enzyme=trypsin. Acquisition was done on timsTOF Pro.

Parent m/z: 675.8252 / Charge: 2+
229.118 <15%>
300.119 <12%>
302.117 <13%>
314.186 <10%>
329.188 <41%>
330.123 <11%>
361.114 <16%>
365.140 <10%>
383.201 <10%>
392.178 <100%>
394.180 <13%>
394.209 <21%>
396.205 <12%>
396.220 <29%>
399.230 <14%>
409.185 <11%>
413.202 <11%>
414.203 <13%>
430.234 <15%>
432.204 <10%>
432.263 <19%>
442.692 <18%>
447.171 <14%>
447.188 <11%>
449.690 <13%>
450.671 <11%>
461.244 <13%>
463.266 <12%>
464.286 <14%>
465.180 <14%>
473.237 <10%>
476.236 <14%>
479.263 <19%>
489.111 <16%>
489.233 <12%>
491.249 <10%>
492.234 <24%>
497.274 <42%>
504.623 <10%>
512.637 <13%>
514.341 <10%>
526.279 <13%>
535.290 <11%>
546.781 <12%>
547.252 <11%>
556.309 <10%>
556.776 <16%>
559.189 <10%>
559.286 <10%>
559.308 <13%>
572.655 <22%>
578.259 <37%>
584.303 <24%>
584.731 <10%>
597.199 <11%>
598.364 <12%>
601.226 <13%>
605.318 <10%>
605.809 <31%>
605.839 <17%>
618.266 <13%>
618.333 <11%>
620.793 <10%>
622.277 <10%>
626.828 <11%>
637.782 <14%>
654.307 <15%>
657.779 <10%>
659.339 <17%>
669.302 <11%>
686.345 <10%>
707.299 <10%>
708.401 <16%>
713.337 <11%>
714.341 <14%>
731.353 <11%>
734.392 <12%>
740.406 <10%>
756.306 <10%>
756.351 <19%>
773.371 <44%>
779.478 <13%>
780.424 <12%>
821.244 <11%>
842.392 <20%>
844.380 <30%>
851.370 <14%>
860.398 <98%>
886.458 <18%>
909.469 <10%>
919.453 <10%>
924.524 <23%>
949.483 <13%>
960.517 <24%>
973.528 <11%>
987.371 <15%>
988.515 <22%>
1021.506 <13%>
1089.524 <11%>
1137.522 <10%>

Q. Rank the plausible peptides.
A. LDYVPANITSEE
Probability correct: 99%

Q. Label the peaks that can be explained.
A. b2 = 229.12 | b3 = 392.18 | int. PANI = 396.22 | y4-18 = 447.17 | y4 = 465.18 | b4-18 = 473.24 | b4 = 491.25 | y5 = 578.26 | int. PANITS = 584.30 | b6 = 659.34 | b7-17 = 756.35 | b7 = 773.37 | y8-18 = 842.39 | y8 = 860.40 | b8 = 886.46